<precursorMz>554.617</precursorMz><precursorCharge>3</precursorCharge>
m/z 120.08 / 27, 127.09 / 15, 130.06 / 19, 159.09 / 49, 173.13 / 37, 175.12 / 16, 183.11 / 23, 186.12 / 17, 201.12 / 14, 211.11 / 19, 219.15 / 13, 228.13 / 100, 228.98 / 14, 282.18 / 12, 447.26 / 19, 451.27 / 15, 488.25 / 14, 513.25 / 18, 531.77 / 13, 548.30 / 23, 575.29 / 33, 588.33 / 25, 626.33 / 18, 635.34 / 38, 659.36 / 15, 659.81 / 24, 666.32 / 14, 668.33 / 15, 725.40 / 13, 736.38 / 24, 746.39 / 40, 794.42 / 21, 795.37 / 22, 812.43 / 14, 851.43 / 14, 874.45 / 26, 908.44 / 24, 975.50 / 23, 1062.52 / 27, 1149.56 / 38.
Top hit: LNVWSSTQSAHYLR, 99%
PTMs: none
Theoretical neutral mass: 1660.8322 Da
Matched intensity: 52%
Backbone bonds with an ion: 11 of 13
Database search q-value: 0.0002
Observed mass: 1660.829 Da
Order not shown by the fragments: L1-N2, Y12-L13
Identified fragments: y1 +R (175.12), y3 +YL (451.27), y4 +H (588.33), y5 +A (659.36), y6 +S (746.39), y7 +Q (874.45), y8 +T (975.50), y8²⁺ (488.25), y9 +S (1062.52), y9²⁺ (531.77), y10 +S (1149.56), y10²⁺ (575.29), y11²⁺ +W (668.33), b2 +LN (228.13), y11-NH3²⁺ (659.81), b2-NH3 (211.11), immonium W (159.09)

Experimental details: The sample: organism: Metallosphaera javensis and Candidatus Micrarchaeota ARM-1; material: whole cells; treatment: co-culture with symbiont ARM-1. Peptides were generated by digestion with trypsin. The peptide ions were fragmented by HCD; the mass spectrometer was Orbitrap Exploris 480.